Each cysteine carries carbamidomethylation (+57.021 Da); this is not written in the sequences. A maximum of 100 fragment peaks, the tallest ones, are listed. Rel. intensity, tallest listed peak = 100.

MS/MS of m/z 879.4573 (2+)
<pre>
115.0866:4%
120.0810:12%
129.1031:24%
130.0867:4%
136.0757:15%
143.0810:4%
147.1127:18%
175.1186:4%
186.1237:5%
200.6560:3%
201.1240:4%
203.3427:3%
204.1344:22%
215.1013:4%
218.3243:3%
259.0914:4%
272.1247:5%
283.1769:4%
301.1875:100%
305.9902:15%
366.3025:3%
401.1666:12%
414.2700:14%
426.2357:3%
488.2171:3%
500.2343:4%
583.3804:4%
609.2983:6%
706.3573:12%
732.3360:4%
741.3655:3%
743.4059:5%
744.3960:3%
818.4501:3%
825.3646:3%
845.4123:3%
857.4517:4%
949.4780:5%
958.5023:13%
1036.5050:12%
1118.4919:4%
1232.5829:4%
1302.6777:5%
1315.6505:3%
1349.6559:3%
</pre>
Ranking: {"[Carbamyl]-VEEVTNCKDLIIPGK": "fairly confident, 90%"}
PTMs: carbamylation on the N-terminus; Calculated monoisotopic mass: 1756.9029 Da; Precursor error: -1.6 ppm; Share of listed intensity explained: 58%; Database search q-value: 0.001; Protein match: Bifunctional carbon monoxide dehydrogenase/acetyl-CoA synthase, delta subunit (CD630_07260, Q189S0); Position in protein: 399-413; Protein's organism: Clostridioides difficile; Measured neutral mass: 1756.900 Da
Peak identities: y1 (147.1127) | y2 (204.1344) | y3 (301.1875) | y4 (414.2700) | b1 (143.0810) | b2 (272.1247) | b3 (401.1666) | b4 (500.2343) | y1-H2O (129.1031) | y1-NH3 (130.0867) | y2-H2O (186.1237) | y3-H2O (283.1769) | a1 (115.0866) | VT internal (201.1240) | EE internal (259.0914)

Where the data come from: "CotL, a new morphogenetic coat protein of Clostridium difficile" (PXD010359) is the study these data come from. The material is from Clostridioides difficile 630. The sample: strain: 630; material: spores; extract: total spore proteins, urea 8 M. Proteolytic enzyme: trypsin. Acquisition details: instrument Q Exactive HF, fragmentation HCD.